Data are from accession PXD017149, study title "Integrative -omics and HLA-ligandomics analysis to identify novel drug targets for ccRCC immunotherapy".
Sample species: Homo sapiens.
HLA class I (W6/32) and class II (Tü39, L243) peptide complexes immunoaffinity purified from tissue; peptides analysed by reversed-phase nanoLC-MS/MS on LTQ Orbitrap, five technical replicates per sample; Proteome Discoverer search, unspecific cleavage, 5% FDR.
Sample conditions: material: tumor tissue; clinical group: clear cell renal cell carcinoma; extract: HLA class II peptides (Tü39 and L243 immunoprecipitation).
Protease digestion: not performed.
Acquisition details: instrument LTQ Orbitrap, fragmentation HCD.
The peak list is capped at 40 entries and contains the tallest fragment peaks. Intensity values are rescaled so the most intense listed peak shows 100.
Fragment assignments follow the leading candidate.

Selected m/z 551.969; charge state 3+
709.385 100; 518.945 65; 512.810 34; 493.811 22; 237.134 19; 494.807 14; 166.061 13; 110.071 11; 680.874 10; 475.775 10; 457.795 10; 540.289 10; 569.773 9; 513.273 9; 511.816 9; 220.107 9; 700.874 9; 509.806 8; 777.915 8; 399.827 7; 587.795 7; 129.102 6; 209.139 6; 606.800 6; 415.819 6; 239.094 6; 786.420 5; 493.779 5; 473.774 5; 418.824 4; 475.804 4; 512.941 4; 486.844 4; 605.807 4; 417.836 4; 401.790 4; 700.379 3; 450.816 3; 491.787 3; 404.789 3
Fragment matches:
110.07: imm. H
209.14: a2
237.13: b2
518.95: y14 3+
680.87: y12 2+
700.38: y13-H2O 2+
700.87: y13-NH3 2+
709.39: y13 2+
777.92: y14 2+
786.42: y7
Rank 1: VHGSFLARPSRKNQG (high)
Elemental formula: C71H116N26O20
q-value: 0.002
Taxon: Homo sapiens
Neutral mass: 1652.885 Da
Order taken from the database: S4-R8, P9-G15